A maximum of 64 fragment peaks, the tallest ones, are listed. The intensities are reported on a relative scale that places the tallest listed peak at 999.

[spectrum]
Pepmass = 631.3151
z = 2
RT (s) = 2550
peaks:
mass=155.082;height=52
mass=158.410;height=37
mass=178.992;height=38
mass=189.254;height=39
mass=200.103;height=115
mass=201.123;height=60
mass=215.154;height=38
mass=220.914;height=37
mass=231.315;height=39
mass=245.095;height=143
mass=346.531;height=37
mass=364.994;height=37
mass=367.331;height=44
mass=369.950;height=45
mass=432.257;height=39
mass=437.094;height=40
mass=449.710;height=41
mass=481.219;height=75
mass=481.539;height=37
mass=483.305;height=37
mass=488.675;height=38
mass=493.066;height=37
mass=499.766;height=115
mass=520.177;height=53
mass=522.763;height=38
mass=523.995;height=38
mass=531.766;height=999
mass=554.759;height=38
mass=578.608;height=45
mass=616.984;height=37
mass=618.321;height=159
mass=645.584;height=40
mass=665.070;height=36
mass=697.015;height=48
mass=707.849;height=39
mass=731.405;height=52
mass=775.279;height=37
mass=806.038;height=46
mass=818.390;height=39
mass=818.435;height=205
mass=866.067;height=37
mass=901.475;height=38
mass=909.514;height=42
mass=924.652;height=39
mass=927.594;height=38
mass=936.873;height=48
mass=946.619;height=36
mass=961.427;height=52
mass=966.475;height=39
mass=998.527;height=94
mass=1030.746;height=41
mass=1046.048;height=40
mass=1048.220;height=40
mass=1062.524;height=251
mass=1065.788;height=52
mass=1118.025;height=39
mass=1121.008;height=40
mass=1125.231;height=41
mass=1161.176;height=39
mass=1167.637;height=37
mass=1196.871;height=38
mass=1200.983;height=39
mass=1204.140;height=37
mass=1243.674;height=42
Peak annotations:
432.257 → y4
618.321 → y6 +GE
731.405 → y7 +L
818.435 → y8 +S
1062.524 → y10 +PM[+15.9949]
531.766 → y10++
200.103 → b2 +AQ
901.475 → y9-CH4SO
998.527 → y10-CH4SO
499.766 → y10-CH4SO++
522.763 → y10-H2O++
201.123 → internal-SL
245.095 → internal-PM[+15.9949]
Sequence: AQPM[+15.9949]SLGEAVSR, probability 90%
Chemical formula: C51H88N16O19S; Monoisotopic mass: 1260.6132 Da; Precursor error: +1.9 ppm; Intensity explained: 52%; Backbone bonds with an ion: 5 of 11; Protein match: Glycine--tRNA ligase (CHLRE_05g233800v5, A0A2K3DRT1); Protein positions: 346-357; Taxon: Chlamydomonas reinhardtii

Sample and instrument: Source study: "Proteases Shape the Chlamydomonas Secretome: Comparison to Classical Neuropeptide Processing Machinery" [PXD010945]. Origin (species): Chlamydomonas reinhardtii. Sample conditions: material: soluble secretome of mating gametes; extract: SDS-PAGE gel slice, tryptic digest. Digestion was done with trypsin. The peptides were measured on Orbitrap Fusion.